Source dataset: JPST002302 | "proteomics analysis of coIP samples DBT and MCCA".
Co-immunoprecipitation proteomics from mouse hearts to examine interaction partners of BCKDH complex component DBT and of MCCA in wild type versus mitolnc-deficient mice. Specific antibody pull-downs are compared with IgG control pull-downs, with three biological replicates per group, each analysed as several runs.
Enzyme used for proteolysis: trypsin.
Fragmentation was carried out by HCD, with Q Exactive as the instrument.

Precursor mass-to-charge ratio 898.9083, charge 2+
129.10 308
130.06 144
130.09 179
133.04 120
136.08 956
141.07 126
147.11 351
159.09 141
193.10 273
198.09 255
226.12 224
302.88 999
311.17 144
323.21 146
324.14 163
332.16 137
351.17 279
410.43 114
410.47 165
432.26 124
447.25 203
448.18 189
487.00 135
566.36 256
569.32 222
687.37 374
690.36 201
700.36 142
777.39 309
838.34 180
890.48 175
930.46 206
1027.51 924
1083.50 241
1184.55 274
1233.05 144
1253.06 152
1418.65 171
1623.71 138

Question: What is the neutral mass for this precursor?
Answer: By the relation M = (m/z − 1.00728) × 2, M is 1795.802 Da.

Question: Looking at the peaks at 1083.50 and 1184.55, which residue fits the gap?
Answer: Observed difference: 101.05. Matching residue: threonine (T). Residue mass: 101.05.

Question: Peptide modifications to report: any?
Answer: None to report.

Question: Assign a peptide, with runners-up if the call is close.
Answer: ASGYSFTGYYMHWVK, 0.99

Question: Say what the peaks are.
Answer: [(129.10, "y1-H2O"), (130.09, "y1-NH3"), (136.08, "Imm-Y"), (141.07, "b2-H2O"), (147.11, "y1"), (159.09, "Imm-W"), (198.09, "b3-H2O"), (432.26, "y3"), (448.18, "b5-H2O"), (569.32, "y4"), (700.36, "y5"), (1083.50, "y8"), (1184.55, "y9"), (1418.65, "y11")]

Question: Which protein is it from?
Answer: Pot. H26-1 variable region (Q5R3X0), residues 43 to 57; it is shared, with other genes numbering 5.

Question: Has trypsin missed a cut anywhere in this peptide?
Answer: None.

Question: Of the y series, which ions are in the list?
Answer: y1, y3, y4, y5, y8, y9 and y11.

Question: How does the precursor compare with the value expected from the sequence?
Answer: Theory gives m/z 898.9087; the error is then -0.4 ppm.